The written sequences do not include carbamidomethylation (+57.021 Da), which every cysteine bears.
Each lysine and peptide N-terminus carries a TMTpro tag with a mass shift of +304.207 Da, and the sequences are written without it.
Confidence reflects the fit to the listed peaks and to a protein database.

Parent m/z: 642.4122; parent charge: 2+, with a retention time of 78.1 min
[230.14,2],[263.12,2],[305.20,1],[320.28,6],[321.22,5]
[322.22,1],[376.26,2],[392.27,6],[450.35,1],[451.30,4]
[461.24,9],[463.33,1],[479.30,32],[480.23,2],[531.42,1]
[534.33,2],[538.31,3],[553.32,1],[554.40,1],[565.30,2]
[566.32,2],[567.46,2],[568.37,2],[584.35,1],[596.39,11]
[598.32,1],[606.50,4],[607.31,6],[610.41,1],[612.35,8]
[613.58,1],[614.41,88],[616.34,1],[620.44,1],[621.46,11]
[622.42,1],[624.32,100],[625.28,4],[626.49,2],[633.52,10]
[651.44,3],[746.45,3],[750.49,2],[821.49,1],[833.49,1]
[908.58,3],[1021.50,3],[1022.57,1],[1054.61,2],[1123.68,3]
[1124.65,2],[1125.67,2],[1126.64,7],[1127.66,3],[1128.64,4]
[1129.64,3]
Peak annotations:
451.30 → y1
538.31 → y2
908.58 → y6
746.45 → b5
651.44 → y3
534.33 → b3
376.26 → b1
833.49 → b6
Top candidate: ASAVLSK
Probability: 0.90
PTMs: only the fixed ones | Monoisotopic mass: 1282.8106 Da | Error: -0.6 ppm | From protein: Separin (ESPL1, Q14674) | Position in protein: 318-324 | Neutral mass: 1282.810 Da

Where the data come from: organism=Homo sapiens. The digesting enzyme was trypsin. Acquisition details: instrument Q Exactive HF, fragmentation CID. Expect fragment mass errors of up to 0.5 m/z.